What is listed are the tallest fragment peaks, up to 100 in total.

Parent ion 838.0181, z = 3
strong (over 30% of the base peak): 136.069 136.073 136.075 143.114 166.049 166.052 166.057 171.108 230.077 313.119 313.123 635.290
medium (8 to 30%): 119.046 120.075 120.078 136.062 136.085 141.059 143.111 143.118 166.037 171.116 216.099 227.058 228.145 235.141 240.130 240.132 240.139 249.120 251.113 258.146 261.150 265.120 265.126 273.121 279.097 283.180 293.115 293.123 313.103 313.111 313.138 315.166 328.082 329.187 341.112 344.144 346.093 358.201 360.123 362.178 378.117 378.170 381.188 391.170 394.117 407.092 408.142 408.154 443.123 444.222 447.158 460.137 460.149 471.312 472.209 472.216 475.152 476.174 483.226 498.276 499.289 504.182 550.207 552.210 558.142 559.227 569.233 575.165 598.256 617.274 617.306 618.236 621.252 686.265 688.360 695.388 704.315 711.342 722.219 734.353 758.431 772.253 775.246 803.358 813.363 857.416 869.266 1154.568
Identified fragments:
m/z 136.075: imm Y
m/z 143.118: a2
m/z 166.052: y1
m/z 171.116: b2
m/z 240.132: b3-H2O
m/z 258.146: b3
m/z 313.123: y2
m/z 329.187: b4
m/z 499.289: b6
m/z 711.342: b8-H2O
m/z 772.253: y6
m/z 869.266: y7-H2O
Proposed peptide: GLSAGLDDYVYEDNLDNDDDFM(ox)
Confidence: 0.90
Not ruled out: nothing close
Chemical formula: C106H150N24O45S; Precursor mass error: +16.6 ppm; Share of listed intensity explained: 15%; Cleavages seen: 7 of 21; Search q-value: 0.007; Organism: Chlamydomonas reinhardtii; Order taken from the database: G1-L2, G5-L6, D7-D16, N17-D20

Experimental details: The sample originates from Chlamydomonas reinhardtii. Digestion protease: trypsin. Analysis was carried out on TripleTOF 5600.